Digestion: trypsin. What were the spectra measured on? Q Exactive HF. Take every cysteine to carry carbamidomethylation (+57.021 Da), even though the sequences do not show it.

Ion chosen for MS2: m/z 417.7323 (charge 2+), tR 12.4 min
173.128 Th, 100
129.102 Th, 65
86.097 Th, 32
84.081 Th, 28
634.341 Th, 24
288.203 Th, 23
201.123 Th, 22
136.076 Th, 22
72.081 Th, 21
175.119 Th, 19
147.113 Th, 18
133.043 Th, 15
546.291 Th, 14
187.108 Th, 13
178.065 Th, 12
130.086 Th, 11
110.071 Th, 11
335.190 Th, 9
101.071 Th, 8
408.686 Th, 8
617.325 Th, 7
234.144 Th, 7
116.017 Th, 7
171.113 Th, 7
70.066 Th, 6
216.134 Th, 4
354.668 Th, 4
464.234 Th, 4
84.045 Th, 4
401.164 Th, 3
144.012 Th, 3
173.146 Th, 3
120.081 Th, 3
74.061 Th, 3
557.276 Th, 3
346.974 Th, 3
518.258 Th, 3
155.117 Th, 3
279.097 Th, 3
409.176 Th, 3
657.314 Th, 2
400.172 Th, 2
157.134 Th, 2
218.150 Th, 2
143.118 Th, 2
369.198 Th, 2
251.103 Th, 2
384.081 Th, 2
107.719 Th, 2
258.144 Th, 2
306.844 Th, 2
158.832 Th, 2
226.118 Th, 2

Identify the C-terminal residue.
Lysine, i.e. K.

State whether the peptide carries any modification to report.
None to report.

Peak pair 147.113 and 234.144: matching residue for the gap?
It works out to 87.031, which fits serine (S) (residue mass 87.032).

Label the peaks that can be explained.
{"y1+": 147.113, "y2+": 234.144, "y3+": 335.190, "y4+": 464.234, "y6+": 634.341, "b2+": 201.123, "y1-H2O+": 129.102, "y1-NH3+": 130.086, "y2-H2O+": 216.134, "a1+": 74.061, "a2+": 173.128, "V immonium": 72.081, "E-H2O immonium": 84.045, "K-NH3 immonium": 84.081}

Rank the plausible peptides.
TVAVETSK, 98%

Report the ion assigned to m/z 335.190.
m/z 335.190 is assigned as y3+, that is, the last 3 residues (TSK), charge 1+.

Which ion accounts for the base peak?
What appears at m/z 173.128 is a2+, namely the first 2 residues (TV), charge 1+, minus CO.

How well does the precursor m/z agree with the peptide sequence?
By calculation the m/z is 417.7320, which means an error of +0.7 ppm.